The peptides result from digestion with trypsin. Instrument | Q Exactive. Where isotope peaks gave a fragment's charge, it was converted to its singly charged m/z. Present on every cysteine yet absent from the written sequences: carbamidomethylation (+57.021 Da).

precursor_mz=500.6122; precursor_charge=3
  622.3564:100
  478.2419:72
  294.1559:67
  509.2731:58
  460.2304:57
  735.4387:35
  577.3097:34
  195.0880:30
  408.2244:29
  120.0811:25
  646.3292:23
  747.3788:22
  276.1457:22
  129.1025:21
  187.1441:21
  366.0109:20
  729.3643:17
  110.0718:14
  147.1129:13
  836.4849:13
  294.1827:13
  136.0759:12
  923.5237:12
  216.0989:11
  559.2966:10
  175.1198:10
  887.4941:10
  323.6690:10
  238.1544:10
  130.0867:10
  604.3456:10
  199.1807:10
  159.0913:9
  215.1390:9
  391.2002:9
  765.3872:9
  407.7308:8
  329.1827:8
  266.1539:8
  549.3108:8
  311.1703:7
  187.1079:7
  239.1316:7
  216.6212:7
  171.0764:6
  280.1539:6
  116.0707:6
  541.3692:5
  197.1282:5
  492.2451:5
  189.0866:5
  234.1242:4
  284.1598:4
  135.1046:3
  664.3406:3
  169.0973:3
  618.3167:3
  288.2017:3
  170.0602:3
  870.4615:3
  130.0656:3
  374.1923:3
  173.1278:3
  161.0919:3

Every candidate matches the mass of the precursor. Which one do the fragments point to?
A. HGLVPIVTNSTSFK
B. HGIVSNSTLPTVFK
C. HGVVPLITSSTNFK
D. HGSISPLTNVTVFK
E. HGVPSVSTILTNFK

Option E, HGVPSVSTILTNFK.

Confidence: 99%
Explained peaks: 147.1129 is y1, 294.1827 is y2, 408.2244 is y3, 509.2731 is y4, 622.3564 is y5, 735.4387 is y6, 836.4849 is y7, 923.5237 is y8, 195.0880 is b2, 294.1559 is b3, 478.2419 is b5, 577.3097 is b6, 664.3406 is b7, 765.3872 is b8, 129.1025 is y1-H2O, 130.0867 is y1-NH3, 391.2002 is y3-NH3, 492.2451 is y4-NH3, 604.3456 is y5-H2O, 276.1457 is b3-H2O, 460.2304 is b5-H2O, 559.2966 is b6-H2O, 280.1539 is b6-H2O^2+, 646.3292 is b7-H2O, 323.6690 is b7-H2O^2+, 747.3788 is b8-H2O, 374.1923 is b8-H2O^2+, 549.3108 is a6, 161.0919 is ST-CO internal, 169.0973 is SV-H2O internal, 171.0764 is ST-H2O internal, 187.1079 is SV internal, 187.1441 is TI-CO internal, 189.0866 is ST internal, 197.1282 is VP internal, 215.1390 is TI internal, 216.0989 is TN internal, 284.1598 is VPS internal, 311.1703 is LTN-H2O internal, 329.1827 is LTN internal, 110.0718 is immonium H, 120.0811 is immonium F